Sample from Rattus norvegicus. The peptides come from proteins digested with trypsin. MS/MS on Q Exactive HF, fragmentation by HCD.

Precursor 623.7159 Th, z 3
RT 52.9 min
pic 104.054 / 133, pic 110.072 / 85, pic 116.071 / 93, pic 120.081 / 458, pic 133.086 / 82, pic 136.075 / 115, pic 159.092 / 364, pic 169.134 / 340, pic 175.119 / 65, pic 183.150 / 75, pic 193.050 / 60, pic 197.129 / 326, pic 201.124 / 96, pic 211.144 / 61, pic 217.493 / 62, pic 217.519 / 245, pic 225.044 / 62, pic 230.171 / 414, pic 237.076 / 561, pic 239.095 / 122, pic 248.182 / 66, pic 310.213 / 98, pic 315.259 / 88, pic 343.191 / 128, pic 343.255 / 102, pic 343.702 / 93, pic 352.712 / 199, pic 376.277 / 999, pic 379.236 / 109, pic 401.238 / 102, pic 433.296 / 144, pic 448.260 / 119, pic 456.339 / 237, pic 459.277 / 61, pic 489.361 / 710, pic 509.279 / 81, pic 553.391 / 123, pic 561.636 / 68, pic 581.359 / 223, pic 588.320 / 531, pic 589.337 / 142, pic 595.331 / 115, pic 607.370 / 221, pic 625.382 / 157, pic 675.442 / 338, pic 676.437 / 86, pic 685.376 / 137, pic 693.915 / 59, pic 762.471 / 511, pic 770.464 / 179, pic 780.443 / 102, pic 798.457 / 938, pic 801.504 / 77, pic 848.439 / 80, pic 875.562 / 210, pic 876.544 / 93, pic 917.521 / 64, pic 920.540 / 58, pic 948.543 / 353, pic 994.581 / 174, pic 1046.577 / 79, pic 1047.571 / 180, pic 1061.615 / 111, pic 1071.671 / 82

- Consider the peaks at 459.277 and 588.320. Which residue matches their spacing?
  Here the gap is 129.043, a match for glutamate (E) with its residue mass of 129.043.

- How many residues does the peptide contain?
  A total of 13 residues.

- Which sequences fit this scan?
  1. [TMT6plex]-ATGEPLPVISWLK[TMT6plex] - 99%

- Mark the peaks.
  y1 at 376.277; y2 at 489.361; y3 at 675.442; y4 at 762.471; y5 at 875.562; y7 at 1071.671; b3 at 459.277; b4 at 588.320; b5 at 685.376; b6 at 798.457; b8 at 994.581; b6-H2O at 780.443; a6 at 770.464; internal PV-CO at 169.134; internal PL-CO at 183.150; internal PV at 197.129; internal IS at 201.124; internal PL at 211.144; internal LPV at 310.213; immonium W at 159.092; whole tag at 230.171

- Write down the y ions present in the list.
  y1, y2, y3, y4, y5 and y7.

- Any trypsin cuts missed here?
  No missed cleavages.